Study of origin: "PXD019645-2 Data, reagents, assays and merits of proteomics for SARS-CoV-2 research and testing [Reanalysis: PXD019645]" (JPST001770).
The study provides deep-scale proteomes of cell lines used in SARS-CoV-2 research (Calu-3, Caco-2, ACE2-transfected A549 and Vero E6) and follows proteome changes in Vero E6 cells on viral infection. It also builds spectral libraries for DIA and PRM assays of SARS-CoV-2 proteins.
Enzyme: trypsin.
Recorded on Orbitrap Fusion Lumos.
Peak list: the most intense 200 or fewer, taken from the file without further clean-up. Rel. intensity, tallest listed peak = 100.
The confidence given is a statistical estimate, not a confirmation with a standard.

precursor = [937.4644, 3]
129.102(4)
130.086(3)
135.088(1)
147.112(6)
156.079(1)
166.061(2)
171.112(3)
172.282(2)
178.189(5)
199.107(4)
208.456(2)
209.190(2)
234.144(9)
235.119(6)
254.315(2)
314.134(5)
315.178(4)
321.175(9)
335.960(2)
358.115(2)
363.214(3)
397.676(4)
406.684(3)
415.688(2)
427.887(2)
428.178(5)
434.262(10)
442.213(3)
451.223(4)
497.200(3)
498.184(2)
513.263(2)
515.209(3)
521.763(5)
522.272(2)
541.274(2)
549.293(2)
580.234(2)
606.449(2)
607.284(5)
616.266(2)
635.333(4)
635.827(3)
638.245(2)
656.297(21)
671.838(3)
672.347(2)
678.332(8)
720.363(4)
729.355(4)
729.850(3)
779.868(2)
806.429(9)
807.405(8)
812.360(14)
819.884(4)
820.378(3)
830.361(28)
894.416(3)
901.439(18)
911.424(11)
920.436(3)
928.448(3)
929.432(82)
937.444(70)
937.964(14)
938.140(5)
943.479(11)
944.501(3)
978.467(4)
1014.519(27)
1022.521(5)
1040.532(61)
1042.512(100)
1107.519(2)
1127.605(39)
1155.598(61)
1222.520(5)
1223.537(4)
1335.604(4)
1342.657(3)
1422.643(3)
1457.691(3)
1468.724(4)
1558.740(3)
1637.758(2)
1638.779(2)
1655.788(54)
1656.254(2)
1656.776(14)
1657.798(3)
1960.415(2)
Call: GTRPEDSSVLIPTDNSTPHKEDLSSK (99%)
PTMs: none
Chemical formula: C117H192N34O46
Calculated mass: 2809.3730 Da
Mass error: -0.6 ppm
Precursor neutral mass: 2809.371 Da
Assigned peaks:
y1+: 147.112
y2+: 234.144
y3+: 321.175
y4+: 434.262
y5+: 549.293
y6+: 678.332
y7+: 806.429
y8+: 943.479
y9+: 1040.532
y12+: 1342.657
y12++: 671.838
y13+: 1457.691
y13++: 729.355
y14+: 1558.740
y14++: 779.868
y15+: 1655.788
b3+: 315.178
b5+: 541.274
b6+: 656.297
b8+: 830.361
b8++: 415.688
b9+: 929.432
b10+: 1042.512
b10++: 521.763
b11+: 1155.598
b14+: 1468.724
y1-H2O+: 129.102
y1-NH3+: 130.086
y9-H2O+: 1022.521
y15-H2O+: 1637.758
y15-NH3++: 819.884
b8-H2O+: 812.360
b8-H2O++: 406.684
b9-H2O+: 911.424
a9+: 901.439
a10+: 1014.519
a11+: 1127.605
PT-CO internal: 171.112
PT internal: 199.107
PH internal: 235.119
PTD internal: 314.134
PHK internal: 363.214
PTDN internal: 428.178
PTDNS internal: 515.209
PHKED internal: 607.284
PHKEDL internal: 720.363
y13++ isotope: 729.850